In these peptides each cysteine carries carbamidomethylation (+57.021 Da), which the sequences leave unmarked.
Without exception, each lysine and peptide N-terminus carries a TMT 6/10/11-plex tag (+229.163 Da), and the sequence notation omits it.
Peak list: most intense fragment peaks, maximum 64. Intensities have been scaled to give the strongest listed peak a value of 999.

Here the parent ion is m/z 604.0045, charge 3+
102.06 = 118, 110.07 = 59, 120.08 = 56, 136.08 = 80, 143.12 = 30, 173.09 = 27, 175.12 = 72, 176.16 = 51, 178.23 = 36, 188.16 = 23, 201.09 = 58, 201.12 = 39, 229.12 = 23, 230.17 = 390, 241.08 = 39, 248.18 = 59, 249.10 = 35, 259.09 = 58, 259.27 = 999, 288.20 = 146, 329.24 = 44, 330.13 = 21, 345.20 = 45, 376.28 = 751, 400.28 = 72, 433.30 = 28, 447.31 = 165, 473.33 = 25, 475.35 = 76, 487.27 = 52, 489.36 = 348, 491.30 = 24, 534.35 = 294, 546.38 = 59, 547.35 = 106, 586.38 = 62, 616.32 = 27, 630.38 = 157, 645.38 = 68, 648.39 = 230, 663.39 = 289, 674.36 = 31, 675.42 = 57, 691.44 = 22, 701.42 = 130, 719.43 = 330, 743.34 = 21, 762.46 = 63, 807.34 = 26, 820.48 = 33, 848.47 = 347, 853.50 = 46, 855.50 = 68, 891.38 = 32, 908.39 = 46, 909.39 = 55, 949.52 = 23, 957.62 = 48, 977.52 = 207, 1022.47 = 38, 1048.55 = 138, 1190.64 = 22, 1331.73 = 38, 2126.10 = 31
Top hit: VAFTAEEAVESAK
Posterior probability: 0.99
Formula: C75[13C]8H134N16[15N]2O26
Precursor mass error: -0.5 ppm
Explained intensity: 60%
Protein: Succinate--CoA ligase [ADP-forming] subunit beta (sucC, P80886)
Position in protein: 24-36
Organism: Bacillus subtilis
Fragment assignments: E immonium 102.06, F immonium 120.08, int TA 173.09, int AE 201.09, int VE-CO 201.12, int VE 229.12, intact tag 230.17, int EE-H2O 241.08, int EE 259.09, b1 329.24, int AEE 330.13, y1 376.28, b2 400.28, y2 447.31, y3 534.35, b3 547.35, b4-H2O 630.38, y4-H2O 645.38, b4 648.39, y4 663.39, a5 691.44, b5-H2O 701.42, b5 719.43, y5 762.46, a6 820.48, b6 848.47, a7 949.52, b7 977.52, b8 1048.55

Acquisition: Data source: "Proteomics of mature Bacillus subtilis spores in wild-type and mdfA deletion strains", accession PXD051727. The analysed material came from Bacillus subtilis PY79. Experimental condition: strain: PY79; material: mature spores; extract: high pH reversed-phase peptide fraction; fraction: 2. Proteins were cut into peptides with trypsin. Spectra from Orbitrap Fusion.